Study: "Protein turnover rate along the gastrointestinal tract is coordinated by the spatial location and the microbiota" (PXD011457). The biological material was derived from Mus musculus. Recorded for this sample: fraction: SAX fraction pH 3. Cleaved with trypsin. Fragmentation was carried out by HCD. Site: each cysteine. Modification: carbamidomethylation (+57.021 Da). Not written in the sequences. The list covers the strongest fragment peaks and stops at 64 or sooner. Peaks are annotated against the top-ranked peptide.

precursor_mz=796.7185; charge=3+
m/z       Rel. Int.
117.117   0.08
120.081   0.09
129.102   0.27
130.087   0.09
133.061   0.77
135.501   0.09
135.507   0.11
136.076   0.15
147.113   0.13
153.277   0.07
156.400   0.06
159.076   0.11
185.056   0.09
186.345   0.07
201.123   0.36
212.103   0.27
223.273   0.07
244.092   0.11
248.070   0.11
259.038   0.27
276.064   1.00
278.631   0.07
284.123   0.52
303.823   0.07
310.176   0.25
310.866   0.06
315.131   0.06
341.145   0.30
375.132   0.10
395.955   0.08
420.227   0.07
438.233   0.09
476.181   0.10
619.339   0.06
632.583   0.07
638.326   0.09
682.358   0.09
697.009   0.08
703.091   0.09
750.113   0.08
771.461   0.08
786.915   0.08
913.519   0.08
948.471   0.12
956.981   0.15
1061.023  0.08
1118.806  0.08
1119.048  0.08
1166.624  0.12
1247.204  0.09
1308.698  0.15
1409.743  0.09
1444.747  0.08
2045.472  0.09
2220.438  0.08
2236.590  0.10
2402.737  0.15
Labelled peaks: 147.113 [y1 +K], 310.176 [y2 +Y], 438.233 [y3 +Q], 1166.624 [y9], 619.339 [y10^2+ +A], 1308.698 [y11 +A], 1409.743 [y12 +T], 786.915 [y13^2+ +Y], 956.981 [y16^2+ +PNE], 276.064 [b2 +DC], 375.132 [b3 +V], 476.181 [b4 +T], 129.102 [y1-H2O], 130.087 [y1-NH3], 948.471 [y16-NH3^2+], 248.070 [a2], 341.145 [int PNE], 136.076 [immonium Y]
ID: DCVTPNEYTAACSRLLVQYK
P(correct): 0.99
PTMs: only the fixed ones
Chemical formula: C102H162N28O34S2
Share of listed intensity explained: 40%
Backbone bonds with an ion: 11 of 19
Source protein: Vacuolar protein sorting-associated protein 28 homolog (Vps28, Q9D1C8)
Location: 59-78
Protein's organism: Mus musculus
Order not shown by the fragments: D1-C2, P5-E7, C12-V17